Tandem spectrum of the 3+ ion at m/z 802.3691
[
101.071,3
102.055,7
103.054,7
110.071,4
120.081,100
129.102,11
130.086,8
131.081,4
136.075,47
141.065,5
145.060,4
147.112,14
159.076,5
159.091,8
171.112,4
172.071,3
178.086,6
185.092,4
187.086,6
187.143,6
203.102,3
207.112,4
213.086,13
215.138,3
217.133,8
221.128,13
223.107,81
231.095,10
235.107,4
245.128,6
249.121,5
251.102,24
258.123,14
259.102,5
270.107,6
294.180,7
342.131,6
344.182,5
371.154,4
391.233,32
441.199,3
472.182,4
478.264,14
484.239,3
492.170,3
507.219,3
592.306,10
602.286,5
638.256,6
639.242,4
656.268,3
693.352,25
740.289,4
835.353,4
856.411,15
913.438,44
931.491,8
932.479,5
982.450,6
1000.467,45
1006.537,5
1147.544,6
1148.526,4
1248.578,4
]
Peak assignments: {"147.112": "y1 +K", "294.180": "y2 +F", "391.233": "y3 +P", "478.264": "y4 +S", "592.306": "y5 +N", "693.352": "y6 +T", "856.411": "y7 +Y", "913.438": "y8 +G", "1000.467": "y9 +S", "1147.544": "y10 +F", "1248.578": "y11 +T", "251.102": "b2 +SY", "656.268": "b6", "129.102": "y1-H2O", "130.086": "y1-NH3", "982.450": "y9-H2O", "492.170": "b5-NH3", "638.256": "b6-H2O", "639.242": "b6-NH3", "740.289": "b7-NH3", "223.107": "a2", "131.081": "internal GT-CO", "141.065": "internal GT-H2O", "145.060": "internal SG", "159.076": "internal GT", "171.112": "internal IG", "172.071": "internal GN", "185.092": "internal SP", "187.143": "internal TI-CO", "203.102": "internal TE-CO", "207.112": "internal FS-CO", "213.086": "internal TE-H2O", "215.138": "internal TI", "217.133": "internal PF-CO", "221.128": "internal FT-CO", "231.095": "internal TE", "235.107": "internal FS", "245.128": "internal PF", "249.121": "internal FT", "259.102": "internal SGN", "102.055": "Imm-E", "120.081": "Imm-F", "136.075": "Imm-Y"}
Rank 1: SYSGNFTIGTETFSGYTNSPFK (99%)
PTMs: none
Molecular formula: C109H153N25O37
Precursor mass error: -0.2 ppm
Intensity explained: 85%
Bond coverage: 13 of 21
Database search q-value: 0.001
Precursor neutral mass: 2404.085 Da
Residues the ladder does not order: S1-Y2, S3-F6, T7-E11

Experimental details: Proteins were subjected to digestion with trypsin. Recorded on Q Exactive. Note that fragments of known charge are reported as if singly charged.